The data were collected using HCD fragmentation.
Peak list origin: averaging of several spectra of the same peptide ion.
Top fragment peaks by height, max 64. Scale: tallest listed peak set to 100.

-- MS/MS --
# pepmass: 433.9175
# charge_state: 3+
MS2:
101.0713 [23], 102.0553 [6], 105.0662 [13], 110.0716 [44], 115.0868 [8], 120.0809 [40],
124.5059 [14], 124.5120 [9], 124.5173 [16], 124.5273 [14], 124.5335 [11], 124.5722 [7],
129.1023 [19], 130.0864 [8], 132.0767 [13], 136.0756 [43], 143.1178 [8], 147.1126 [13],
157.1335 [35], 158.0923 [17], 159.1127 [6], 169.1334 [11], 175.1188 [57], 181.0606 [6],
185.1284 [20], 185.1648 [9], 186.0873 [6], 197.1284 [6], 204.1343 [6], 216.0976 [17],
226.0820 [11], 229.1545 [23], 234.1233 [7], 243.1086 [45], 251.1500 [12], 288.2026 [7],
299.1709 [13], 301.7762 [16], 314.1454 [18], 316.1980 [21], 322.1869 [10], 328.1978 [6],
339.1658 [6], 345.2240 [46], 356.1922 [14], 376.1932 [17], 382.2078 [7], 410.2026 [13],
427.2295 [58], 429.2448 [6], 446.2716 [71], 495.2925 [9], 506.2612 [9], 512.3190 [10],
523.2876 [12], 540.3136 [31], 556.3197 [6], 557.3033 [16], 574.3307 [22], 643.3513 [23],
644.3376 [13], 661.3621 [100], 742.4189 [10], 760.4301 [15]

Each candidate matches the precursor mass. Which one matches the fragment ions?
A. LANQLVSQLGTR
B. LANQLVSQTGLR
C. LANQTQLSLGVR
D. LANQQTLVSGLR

Result: B, LANQLVSQTGLR.

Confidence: firm
Fragment ions:
* 661.3621 = y6
* 446.2716 = y4
* 427.2295 = b4
* 175.1188 = y1
* 345.2240 = y3
* 243.1086 = NQ internal
* 157.1335 = a2
* 540.3136 = b5
* 101.0713 = imm(Q)
* 643.3513 = y6-H2O
* 574.3307 = y5
* 185.1284 = b2
* 314.1454 = ANQ internal
* 216.0976 = SQ internal
* 158.0923 = y1-NH3
* 557.3033 = y5-NH3
* 760.4301 = y7
* 356.1922 = NQL internal
* 644.3376 = y6-NH3
* 299.1709 = b3
* 410.2026 = b4-NH3
* 523.2876 = b5-NH3
* 512.3190 = a5
* 742.4189 = y7-H2O
* 288.2026 = y2
* 186.0873 = AN internal
* 328.1978 = y3-NH3
* 556.3197 = y5-H2O
* 429.2448 = y4-NH3